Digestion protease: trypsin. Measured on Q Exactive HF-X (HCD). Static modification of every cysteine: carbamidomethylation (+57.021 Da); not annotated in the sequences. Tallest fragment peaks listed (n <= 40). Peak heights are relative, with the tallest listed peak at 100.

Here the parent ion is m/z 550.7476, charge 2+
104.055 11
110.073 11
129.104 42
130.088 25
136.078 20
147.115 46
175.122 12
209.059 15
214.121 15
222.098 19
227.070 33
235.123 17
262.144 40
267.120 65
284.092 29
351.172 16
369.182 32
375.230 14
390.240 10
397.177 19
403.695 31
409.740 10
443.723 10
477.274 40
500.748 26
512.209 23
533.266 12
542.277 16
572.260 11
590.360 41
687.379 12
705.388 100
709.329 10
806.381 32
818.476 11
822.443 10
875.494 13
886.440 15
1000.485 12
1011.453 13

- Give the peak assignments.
  y1 147.115
y4 572.260
y5 709.329
y6 806.381
y6^2 403.695
y1-18 129.104
y1-17 130.088
a2 267.120
immonium M 104.055
immonium H 110.073
immonium Y 136.078

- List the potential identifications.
  MYPHYMMK (confidence 0.98)

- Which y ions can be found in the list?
  y1, y4, y5 and y6.

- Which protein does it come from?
  Glutamine--fructose-6-phosphate aminotransferase [isomerizing] (glmS, A0A2X0QFP9, Brochothrix thermosphacta), residues 249 to 256.

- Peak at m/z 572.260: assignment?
  m/z: 572.260 | Ion: y4 | Description: the last 4 residues (YMMK), charge 1+

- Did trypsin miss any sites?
  No site was missed.